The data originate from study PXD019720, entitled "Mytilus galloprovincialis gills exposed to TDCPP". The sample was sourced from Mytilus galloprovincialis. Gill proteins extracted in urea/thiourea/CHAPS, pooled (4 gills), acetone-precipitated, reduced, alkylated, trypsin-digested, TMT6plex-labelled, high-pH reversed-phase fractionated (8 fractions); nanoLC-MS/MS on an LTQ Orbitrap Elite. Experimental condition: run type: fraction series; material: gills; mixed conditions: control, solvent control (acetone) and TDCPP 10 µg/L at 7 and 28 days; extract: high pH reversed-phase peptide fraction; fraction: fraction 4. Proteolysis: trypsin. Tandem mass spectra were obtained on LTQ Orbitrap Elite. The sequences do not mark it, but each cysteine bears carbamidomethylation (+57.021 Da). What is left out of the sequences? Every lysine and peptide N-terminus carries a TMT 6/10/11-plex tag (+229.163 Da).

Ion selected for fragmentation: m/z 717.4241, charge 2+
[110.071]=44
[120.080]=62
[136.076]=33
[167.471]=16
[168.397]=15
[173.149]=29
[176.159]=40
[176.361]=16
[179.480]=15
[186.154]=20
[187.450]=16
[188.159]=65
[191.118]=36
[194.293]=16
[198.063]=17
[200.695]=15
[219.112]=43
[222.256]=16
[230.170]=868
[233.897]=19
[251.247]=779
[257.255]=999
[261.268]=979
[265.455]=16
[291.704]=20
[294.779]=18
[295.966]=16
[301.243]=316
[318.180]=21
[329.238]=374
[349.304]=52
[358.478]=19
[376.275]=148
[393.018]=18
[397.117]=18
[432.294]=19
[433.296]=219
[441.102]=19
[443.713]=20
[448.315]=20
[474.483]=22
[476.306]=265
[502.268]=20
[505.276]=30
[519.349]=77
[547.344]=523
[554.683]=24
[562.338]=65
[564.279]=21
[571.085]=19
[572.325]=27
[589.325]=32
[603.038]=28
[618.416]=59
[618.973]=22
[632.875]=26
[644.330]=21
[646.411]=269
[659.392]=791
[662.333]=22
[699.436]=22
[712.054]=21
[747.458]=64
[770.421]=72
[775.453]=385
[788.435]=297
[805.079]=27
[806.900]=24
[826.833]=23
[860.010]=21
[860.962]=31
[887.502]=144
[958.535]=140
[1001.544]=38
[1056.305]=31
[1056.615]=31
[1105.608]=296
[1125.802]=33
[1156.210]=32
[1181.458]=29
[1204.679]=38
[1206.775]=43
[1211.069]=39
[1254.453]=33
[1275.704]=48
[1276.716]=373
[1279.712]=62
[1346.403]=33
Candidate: VFAVEPEGK - confident, 99%
Calculated mass: 1432.8332 Da | Mass error: +0.3 ppm | Intensity explained: 54% | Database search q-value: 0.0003 | Source protein: Serine racemase (MGAL_10B027762, A0A8B6DLN8) | Protein positions: 204-212 | Species: Mytilus galloprovincialis
Matched peaks:
376.28 y1 +K
433.30 y2 +G
562.34 y3 +E
659.39 y4 +P
788.44 y5 +E
887.50 y6 +V
958.54 y7 +A
1105.61 y8 +F
329.24 b1 +V
476.31 b2 +F
547.34 b3 +A
646.41 b4 +V
775.45 b5 +E
1001.54 b7 +PE
770.42 y5-H2O
301.24 a1
448.32 a2
519.35 a3
618.42 a4
747.46 a5
191.12 int(FA-CO)
219.11 int(FA)
318.18 int(FAV)
120.08 imm(F)
230.17 intact tag